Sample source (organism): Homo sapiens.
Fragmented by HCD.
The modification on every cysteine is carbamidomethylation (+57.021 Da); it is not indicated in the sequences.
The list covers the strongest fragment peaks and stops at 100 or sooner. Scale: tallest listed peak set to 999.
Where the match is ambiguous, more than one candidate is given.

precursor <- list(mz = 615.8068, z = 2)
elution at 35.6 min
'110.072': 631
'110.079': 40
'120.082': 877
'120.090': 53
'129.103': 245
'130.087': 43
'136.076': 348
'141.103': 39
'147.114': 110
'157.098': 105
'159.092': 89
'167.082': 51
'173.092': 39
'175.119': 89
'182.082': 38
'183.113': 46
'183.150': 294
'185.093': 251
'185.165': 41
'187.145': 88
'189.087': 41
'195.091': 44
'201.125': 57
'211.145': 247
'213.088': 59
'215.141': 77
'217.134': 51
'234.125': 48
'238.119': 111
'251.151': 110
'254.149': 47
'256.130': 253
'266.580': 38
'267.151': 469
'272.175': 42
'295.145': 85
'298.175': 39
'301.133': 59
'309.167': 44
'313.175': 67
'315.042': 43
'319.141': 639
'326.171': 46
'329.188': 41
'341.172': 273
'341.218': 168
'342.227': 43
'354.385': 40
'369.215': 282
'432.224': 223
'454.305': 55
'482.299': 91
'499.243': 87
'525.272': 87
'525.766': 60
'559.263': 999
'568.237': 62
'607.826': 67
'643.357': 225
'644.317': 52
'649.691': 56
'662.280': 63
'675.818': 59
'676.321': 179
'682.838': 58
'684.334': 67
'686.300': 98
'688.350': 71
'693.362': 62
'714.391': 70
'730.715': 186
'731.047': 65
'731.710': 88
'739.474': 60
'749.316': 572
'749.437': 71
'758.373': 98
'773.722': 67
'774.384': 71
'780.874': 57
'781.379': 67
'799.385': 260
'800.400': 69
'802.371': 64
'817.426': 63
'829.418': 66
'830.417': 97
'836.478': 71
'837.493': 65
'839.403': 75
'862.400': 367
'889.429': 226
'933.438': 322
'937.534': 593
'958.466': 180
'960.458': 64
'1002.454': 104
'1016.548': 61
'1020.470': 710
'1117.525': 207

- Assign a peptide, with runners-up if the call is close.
  LPSALSDDIHY
Estimated confidence: confident, 99%

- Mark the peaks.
  559.263 is y10++, 1020.470 is y9+, 319.141 is y2+, 110.072 is immonium H, 749.316 is y6+, 862.400 is y7+, 136.076 is immonium Y, 933.438 is y8+, 183.150 is a2+, 369.215 is b4+, 799.385 is b8+, 256.130 is int. PSA, 185.093 is int. PS, 211.145 is b2+, 432.224 is y3+, 1117.525 is y10+, 341.218 is a4+, 238.119 is int. PSA-H2O, 251.151 is int. IH, 157.098 is int. PS-CO, 1002.454 is y9-H2O+, 482.299 is b5+, 525.272 is b10++, 781.379 is b8-H2O+, 662.280 is y5+, 301.133 is y2-H2O+, 201.125 is int. LS, 454.305 is a5+, 167.082 is int. PS-H2O, 183.113 is int. LS-H2O, 298.175 is b3+, 182.082 is y1+

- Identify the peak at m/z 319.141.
  You are looking at y2+ at m/z 319.141, which corresponds to the last 2 residues (HY), charge 1+.